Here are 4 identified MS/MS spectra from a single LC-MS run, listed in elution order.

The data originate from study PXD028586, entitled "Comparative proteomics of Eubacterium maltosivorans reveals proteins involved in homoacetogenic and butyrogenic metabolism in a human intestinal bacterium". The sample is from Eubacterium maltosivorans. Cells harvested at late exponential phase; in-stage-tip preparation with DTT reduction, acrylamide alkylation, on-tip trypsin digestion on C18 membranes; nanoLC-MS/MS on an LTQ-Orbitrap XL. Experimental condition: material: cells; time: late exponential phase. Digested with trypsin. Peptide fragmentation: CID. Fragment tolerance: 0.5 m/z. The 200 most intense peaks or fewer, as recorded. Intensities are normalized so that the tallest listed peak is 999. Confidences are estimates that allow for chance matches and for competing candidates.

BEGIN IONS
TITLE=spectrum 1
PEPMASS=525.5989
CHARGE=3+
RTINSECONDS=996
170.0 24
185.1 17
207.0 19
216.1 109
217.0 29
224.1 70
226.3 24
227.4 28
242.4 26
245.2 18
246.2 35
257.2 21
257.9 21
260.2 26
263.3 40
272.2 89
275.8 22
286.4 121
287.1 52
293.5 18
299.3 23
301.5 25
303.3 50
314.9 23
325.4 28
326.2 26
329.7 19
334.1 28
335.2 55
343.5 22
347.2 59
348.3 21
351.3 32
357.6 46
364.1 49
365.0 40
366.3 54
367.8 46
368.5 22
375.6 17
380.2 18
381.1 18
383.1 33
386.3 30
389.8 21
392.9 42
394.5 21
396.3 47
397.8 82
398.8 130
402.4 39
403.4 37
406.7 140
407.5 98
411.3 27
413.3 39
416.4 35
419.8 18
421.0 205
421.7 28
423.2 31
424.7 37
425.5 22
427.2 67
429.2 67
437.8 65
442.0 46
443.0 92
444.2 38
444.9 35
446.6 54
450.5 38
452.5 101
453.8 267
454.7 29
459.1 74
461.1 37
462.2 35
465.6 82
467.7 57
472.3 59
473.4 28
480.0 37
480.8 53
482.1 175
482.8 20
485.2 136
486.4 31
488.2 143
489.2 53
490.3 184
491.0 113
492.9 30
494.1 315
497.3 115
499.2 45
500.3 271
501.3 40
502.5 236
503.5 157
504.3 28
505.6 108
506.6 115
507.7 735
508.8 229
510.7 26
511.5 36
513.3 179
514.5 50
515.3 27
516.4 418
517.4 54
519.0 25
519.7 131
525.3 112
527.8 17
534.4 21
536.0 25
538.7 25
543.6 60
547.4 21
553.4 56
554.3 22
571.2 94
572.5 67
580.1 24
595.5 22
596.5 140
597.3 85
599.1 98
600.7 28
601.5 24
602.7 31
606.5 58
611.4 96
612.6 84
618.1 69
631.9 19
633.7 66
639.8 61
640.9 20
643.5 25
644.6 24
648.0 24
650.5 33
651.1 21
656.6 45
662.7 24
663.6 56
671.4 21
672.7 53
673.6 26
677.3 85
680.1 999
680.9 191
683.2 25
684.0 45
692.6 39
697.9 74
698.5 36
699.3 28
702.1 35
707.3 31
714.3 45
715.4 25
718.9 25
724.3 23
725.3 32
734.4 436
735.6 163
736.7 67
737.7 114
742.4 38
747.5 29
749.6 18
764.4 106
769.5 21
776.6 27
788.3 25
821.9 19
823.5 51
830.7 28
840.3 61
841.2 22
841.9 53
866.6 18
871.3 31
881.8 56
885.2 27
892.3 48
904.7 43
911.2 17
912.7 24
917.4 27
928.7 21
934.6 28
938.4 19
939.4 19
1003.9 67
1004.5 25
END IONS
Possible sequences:
1. SQHENPFYAPQKK via the M+1 peak, probability 99%
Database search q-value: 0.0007 | Protein: NADH-quinone oxidoreductase subunit NuoF (CPZ25_002045, A0A4P9C6C5)
Annotated peaks: 216.1 b2, 286.4 y5(2+), 421.0 b7(2+), 453.8 y11(3+), 482.1 b4, 500.3 y4, 501.3 y4 13C, 502.5 b8(2+), 571.2 y5, 611.4 y10(2+), 680.1 y11(2+), 734.4 y6, 735.6 y6 13C, 840.3 b7, 841.2 b7 13C

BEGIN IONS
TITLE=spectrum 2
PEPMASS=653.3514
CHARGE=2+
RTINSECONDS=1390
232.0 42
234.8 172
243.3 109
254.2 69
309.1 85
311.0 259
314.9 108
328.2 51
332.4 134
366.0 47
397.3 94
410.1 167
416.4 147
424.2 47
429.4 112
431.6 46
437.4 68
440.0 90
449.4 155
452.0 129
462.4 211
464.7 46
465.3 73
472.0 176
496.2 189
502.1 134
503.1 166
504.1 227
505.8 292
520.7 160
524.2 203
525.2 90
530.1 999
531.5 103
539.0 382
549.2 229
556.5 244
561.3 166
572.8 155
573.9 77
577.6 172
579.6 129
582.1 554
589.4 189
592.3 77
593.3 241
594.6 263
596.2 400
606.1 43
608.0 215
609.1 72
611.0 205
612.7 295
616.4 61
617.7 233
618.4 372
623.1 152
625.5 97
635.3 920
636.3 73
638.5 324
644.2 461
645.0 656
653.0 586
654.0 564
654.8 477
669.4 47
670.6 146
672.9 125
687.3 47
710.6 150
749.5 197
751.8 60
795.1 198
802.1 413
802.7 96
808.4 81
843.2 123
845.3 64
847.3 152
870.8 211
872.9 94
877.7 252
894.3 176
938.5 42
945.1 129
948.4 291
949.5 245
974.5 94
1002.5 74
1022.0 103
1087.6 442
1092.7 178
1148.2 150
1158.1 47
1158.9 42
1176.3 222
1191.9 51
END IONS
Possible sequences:
1. IDQAKMDATLAK via the M+1 peak, probability 99%
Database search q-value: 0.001 | Protein: 3-hydroxybutyryl-CoA dehydrogenase (CPZ25_015205, A0A4P9CAI7)
Annotated peaks: 410.1 b4-H2O, 539.0 y10(2+), 556.5 b5, 596.2 y11(2+), 618.4 y6, 644.2 parent-H2O(2+), 669.4 b6-H2O, 687.3 b6, 749.5 y7, 877.7 y8, 948.4 y9, 974.5 b9, 1087.6 b10, 1191.9 y11

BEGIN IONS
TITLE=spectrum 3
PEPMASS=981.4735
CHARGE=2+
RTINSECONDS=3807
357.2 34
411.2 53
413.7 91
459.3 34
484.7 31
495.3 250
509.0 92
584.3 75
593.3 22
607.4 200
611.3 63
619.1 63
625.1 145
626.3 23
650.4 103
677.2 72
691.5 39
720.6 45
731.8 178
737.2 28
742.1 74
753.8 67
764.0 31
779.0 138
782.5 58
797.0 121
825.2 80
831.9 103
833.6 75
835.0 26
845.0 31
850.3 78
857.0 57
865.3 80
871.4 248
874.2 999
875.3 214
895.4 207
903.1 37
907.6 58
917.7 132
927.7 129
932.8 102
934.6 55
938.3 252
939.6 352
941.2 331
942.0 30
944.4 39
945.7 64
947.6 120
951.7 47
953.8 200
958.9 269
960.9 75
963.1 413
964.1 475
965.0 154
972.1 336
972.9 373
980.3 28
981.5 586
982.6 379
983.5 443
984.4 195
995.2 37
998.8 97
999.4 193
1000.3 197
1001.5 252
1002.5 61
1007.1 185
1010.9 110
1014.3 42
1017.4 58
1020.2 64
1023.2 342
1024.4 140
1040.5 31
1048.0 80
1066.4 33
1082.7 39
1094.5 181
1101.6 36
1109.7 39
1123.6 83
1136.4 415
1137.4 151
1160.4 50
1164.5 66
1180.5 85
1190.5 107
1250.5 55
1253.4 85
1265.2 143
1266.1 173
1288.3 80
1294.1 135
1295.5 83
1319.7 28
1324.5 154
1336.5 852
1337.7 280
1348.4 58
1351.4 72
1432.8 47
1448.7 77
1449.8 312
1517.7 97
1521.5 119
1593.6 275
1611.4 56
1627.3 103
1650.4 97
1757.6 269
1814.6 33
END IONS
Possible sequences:
1. LTPEAIAEIQNNGDGSM(+15.99)GK via the M+1 peak, probability 95%
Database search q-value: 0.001 | Protein: Uncharacterized protein (CPZ25_018520, A0A4P9CER1)
Annotated peaks: 495.3 y5, 607.4 b6-H2O, 625.1 b6, 825.2 b8 or y16(2+), 874.2 y17(2+), 895.4 y9, 938.3 b9, 972.1 parent-H2O(2+), 972.9 parent-NH3(2+), 1023.2 y10, 1066.4 b10, 1136.4 y11, 1137.4 y11 13C, 1180.5 b11, 1265.2 y12, 1336.5 y13, 1448.7 b14-H2O, 1449.8 y14, 1593.6 b16-NH3, 1757.6 b17, 1814.6 b18

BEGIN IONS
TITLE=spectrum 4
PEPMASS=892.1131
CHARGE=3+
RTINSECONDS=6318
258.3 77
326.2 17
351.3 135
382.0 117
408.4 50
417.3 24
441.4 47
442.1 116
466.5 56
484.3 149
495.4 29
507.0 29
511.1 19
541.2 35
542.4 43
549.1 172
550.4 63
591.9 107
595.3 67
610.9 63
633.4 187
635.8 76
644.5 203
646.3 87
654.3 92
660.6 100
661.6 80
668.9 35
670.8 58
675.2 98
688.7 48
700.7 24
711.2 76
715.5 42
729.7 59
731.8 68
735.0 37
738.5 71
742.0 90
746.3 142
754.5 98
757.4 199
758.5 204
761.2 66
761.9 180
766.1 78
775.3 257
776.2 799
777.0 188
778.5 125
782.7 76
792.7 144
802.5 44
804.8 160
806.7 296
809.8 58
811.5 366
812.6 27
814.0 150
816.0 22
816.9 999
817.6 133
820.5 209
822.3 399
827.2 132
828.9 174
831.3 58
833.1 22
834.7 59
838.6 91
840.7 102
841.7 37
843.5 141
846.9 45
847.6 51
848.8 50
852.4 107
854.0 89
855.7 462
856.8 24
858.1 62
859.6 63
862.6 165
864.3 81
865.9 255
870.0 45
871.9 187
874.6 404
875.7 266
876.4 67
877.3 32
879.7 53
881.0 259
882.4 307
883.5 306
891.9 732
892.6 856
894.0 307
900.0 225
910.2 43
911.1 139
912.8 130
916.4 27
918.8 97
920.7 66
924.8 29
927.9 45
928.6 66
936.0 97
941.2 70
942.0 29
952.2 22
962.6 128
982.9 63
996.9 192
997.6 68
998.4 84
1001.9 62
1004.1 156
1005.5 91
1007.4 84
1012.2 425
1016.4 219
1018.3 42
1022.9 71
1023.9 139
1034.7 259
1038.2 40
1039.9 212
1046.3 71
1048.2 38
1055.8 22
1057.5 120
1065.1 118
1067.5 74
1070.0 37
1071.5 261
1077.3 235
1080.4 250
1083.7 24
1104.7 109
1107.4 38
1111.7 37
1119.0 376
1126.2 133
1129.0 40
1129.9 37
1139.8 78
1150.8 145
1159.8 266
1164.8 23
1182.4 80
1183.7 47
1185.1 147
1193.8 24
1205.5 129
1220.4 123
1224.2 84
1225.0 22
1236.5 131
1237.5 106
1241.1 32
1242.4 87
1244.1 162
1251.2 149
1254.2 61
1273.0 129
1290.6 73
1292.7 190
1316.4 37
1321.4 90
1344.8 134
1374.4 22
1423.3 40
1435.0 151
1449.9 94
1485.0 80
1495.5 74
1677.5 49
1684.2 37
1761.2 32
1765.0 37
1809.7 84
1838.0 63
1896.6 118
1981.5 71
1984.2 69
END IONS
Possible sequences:
1. LLPVLDNLDRAEAAADDDNADKYR via the M+1 peak, probability 90%
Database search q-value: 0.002 | Protein: Protein GrpE (grpE, A0A4P9CEF6)
Annotated peaks: 591.9 y10(2+), 633.4 b6-H2O, 675.2 y18(3+) or b12(2+), 746.3 b14(2+), 816.9 y22(3+), 864.3 y7-NH3, 1012.2 y18(2+), 1104.7 b21(2+), 1126.2 y20(2+), 1159.8 b22-H2O(2+), 1182.4 y10, 1224.2 y22(2+), 1236.5 y11-NH3, 1237.5 y11-NH3 13C